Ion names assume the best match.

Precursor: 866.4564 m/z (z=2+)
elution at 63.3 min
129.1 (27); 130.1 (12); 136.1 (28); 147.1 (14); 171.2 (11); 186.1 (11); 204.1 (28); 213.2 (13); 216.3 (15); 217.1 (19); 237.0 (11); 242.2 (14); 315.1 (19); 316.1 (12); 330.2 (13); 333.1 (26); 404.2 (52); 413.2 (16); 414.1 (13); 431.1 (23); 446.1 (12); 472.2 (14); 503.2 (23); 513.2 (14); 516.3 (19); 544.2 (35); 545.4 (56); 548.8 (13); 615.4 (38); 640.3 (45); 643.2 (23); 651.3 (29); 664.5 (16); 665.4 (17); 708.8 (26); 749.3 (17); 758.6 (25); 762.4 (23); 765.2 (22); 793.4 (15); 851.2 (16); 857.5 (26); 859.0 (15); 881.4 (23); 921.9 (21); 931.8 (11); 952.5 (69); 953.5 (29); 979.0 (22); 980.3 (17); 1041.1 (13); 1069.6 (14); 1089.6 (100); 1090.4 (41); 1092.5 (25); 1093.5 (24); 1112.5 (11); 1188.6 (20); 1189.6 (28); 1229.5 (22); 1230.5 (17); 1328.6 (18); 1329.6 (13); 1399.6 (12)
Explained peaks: y1 (147.1), y2 (204.1), y3 (333.1), y4 (404.2), y5 (503.2), y6 (640.3), y8 (881.4), y9 (952.5), y10 (1089.6), y10^2 (545.4), y11 (1188.6), y12^2 (651.3), y13^2 (708.8), y14^2 (758.6), b2 (217.1), b4 (431.1), b5 (544.2), b6 (643.2), b8 (851.2), b10 (1092.5), b11 (1229.5), b11^2 (615.4), b12 (1328.6), b13 (1399.6), y1-H2O (129.1), y2-H2O (186.1), y3-H2O (315.1), a5 (516.3), prec-H2O^2 (857.5), y9 M+1 (953.5), y10 M+1 (1090.4), b11 M+1 (1230.5), b12 M+1 (1329.6)
Proposed peptide: TDVDLVHAQIHVAEGK
Match probability: 0.99
Close rivals: none
Elemental formula: C75H122N22O25 | Monoisotopic mass: 1730.8951 Da | Explained intensity: 66% | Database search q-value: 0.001 | Specificity: one end was not made by the enzyme | Residues the ladder does not order: T1-D2, Q9-I10

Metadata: Derived from Xenopus laevis. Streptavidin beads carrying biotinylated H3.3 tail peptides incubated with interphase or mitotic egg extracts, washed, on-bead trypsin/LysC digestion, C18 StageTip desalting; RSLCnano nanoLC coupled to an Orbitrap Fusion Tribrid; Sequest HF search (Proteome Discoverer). Protease used: trypsin. Fragmentation technique: HCD. Fragment masses are of low resolution, good to about 0.5 m/z.